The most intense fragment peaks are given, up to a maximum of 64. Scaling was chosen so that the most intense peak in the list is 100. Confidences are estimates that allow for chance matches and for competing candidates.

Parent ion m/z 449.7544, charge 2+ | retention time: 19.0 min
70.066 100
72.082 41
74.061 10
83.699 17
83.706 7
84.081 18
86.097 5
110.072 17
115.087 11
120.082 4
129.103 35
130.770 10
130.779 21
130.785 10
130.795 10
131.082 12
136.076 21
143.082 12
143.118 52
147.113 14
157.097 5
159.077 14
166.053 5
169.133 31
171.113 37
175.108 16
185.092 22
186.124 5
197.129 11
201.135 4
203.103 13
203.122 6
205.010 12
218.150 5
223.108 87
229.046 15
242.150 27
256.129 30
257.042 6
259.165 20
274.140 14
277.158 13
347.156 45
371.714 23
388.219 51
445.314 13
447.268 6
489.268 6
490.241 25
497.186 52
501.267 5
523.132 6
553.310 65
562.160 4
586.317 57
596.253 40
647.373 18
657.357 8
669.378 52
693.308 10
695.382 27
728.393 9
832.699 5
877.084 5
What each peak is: 147.113 y1 +K, 388.219 y4 +PSG, 489.268 y5 +T, 586.317 y6 +P, 657.357 y7 +A, 728.393 y8 +A, 171.113 b2 +AV, 242.150 b3 +A, 129.103 y1-H2O, 186.124 y2-H2O, 274.140 y3-NH3, 143.118 a2, 70.066 P immonium, 72.082 V immonium, 74.061 T immonium, 84.081 K-NH3 immonium
ID: AVAAPTPSGK
ID confidence: firm, 99%
Precursor error: +2.5 ppm | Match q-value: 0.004 | Organism: Homo sapiens | Measured neutral mass: 897.494 Da

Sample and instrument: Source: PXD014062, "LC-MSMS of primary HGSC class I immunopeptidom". Taxon: Homo sapiens. Sample details: material: ovarian tumor tissue; clinical group: high-grade serous ovarian carcinoma; extract: MHC class I immunoprecipitated peptides (W6/32). Enzyme field: none; sample not digested. Note that the instrument was Q Exactive HF.